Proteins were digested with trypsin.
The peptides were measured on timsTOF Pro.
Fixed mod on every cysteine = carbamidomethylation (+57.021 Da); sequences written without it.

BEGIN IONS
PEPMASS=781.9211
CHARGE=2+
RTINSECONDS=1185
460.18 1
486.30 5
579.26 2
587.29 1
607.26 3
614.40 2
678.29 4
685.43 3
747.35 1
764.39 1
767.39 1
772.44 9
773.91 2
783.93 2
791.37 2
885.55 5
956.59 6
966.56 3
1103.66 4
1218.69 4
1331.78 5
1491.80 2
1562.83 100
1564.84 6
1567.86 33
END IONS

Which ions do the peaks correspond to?
486.30 [y4] | 614.40 [y5] | 685.43 [y6] | 885.55 [y8] | 956.59 [y9] | 1103.66 [y10] | 1218.69 [y11] | 1331.78 [y12] | 1491.80 [y13] | 460.18 [b4] | 607.26 [b5] | 678.29 [b6] | 791.37 [b7] | 579.26 [a5] | 1562.83 [precursor]

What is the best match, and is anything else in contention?
ACIDFAISAKPLTR (0.99)

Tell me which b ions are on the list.
b4, b5, b6 and b7.

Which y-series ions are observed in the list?
y4, y5, y6, y8, y9, y10, y11, y12 and y13.